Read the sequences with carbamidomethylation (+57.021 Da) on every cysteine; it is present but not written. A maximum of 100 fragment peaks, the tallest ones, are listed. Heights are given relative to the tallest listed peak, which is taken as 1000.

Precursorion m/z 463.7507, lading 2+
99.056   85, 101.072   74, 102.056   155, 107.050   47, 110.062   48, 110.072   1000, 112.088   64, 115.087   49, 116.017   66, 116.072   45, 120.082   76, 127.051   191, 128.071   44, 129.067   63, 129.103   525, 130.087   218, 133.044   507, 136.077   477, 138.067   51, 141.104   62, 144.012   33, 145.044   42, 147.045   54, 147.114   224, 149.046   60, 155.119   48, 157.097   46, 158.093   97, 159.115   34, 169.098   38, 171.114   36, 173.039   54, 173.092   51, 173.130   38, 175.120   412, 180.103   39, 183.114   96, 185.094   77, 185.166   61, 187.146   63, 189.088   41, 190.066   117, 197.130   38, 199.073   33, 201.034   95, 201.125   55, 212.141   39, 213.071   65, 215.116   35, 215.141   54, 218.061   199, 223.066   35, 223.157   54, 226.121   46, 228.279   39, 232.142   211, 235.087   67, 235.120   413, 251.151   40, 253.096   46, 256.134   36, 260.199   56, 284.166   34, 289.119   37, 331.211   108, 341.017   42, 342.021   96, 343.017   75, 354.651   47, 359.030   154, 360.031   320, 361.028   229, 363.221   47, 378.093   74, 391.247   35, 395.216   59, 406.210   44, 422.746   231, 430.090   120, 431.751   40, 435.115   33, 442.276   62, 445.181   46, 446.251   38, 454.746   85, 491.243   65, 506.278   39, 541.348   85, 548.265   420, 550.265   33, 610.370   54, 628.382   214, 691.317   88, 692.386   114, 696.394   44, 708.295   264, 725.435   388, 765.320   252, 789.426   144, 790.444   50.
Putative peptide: HPSVLAM(+15.99)R (fairly confident, 95%)
Elemental formula: C39H67N13O11S | Calculated monoisotopic mass: 925.4804 Da | Precursor error: +7.0 ppm | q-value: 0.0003 | From protein: Bifunctional purine biosynthesis protein ATIC (A0A8R2HNV9) | Observed mass: 925.487 Da | Order not shown by the fragments: S3-V4, L5-M7
Interpreted peaks:
m/z 110.072: imm. H
m/z 112.088: imm. R-NH3
m/z 158.093: y1-NH3
m/z 175.120: y1
m/z 235.120: b2
m/z 363.221: y7-CH4SO++
m/z 395.216: y7++
m/z 431.751: p-CH4SO++
m/z 442.276: y4-CH4SO
m/z 454.746: p-H2O++
m/z 506.278: y4
m/z 541.348: y5-CH4SO
m/z 628.382: y6-CH4SO
m/z 692.386: y6
m/z 725.435: y7-CH4SO
m/z 789.426: y7

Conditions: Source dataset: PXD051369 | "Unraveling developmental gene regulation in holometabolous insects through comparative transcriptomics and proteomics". Species of origin: Bombyx mori. Sample details: material: whole animal; time: egg, freshly laid (white); stage: egg. Enzyme used for proteolysis: trypsin. MS instrument: Orbitrap Exploris 480 | fragmentation: HCD.